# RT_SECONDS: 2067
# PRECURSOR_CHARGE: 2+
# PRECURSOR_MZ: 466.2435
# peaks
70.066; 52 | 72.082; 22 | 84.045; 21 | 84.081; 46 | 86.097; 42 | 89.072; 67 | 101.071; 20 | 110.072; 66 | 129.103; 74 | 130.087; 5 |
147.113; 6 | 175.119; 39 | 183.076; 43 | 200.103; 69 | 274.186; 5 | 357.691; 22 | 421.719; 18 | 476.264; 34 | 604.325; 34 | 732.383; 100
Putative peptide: AQQQAMVR, confident
PTMs: none; Mass error: +2.1 ppm; Cleavages seen: 5 of 7; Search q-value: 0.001; Taxon: Pseudomonas putida; Precursor neutral mass: 930.472 Da; Residues the ladder does not order: A1-Q2, A5-M6
What each peak is: [(732.383, "y6"), (200.103, "b2"), (183.076, "b2-NH3"), (175.119, "y1"), (604.325, "y5"), (476.264, "y4"), (72.082, "immonium V"), (84.045, "immonium Q-NH3"), (101.071, "immonium Q"), (274.186, "y2")]

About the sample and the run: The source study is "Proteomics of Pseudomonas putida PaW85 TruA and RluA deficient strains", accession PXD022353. Sample species: Pseudomonas putida KT2440. Recorded for this sample: strain: PaW85 (KT2440 isogenic); material: whole cells; genotype: wild type; medium: M9 glucose + casamino acids; time: mid-log phase. enzyme=trypsin. MS instrument: LTQ Orbitrap XL.